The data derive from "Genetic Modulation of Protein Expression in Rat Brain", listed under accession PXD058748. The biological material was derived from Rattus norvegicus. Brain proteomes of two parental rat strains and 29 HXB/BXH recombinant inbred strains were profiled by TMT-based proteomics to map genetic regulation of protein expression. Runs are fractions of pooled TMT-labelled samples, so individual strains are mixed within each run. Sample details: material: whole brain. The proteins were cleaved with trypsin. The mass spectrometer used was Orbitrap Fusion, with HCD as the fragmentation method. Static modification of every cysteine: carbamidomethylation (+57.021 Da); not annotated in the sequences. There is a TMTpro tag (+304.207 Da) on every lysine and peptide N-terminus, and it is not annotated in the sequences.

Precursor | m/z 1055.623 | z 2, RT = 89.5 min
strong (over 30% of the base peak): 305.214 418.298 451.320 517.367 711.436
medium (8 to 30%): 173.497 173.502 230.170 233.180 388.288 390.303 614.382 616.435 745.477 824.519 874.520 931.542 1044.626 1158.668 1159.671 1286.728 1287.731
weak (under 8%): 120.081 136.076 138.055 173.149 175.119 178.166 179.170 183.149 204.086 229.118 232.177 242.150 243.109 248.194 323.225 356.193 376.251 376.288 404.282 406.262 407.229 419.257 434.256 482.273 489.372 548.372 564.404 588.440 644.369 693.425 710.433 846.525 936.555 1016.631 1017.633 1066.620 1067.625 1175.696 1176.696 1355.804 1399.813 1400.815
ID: LVVEEGLNQLPYK
Confidence: 0.99
Formula: C85[13C]14H162N18[15N]4O27 | Share of listed intensity explained: 76% | Protein's organism: Rattus norvegicus | Precursor neutral mass: 2109.231 Da | Order not shown by the fragments: none
Ions assigned:
451.320,y1
614.382,y2
711.436,y3
824.519,y4
1066.620,y6
418.298,b1
517.367,b2
616.435,b3
745.477,b4
874.520,b5
931.542,b6
1044.626,b7
1158.668,b8
1286.728,b9
1399.813,b10
693.425,y3-H2O
390.303,a1
489.372,a2
588.440,a3
846.525,a5
1016.631,a7
229.118,internal VE
242.150,internal QL
243.109,internal NQ
356.193,internal LNQ
136.076,Y immonium
305.214,tag ion
1067.625,y6 13C
1159.671,b8 13C
1287.731,b9 13C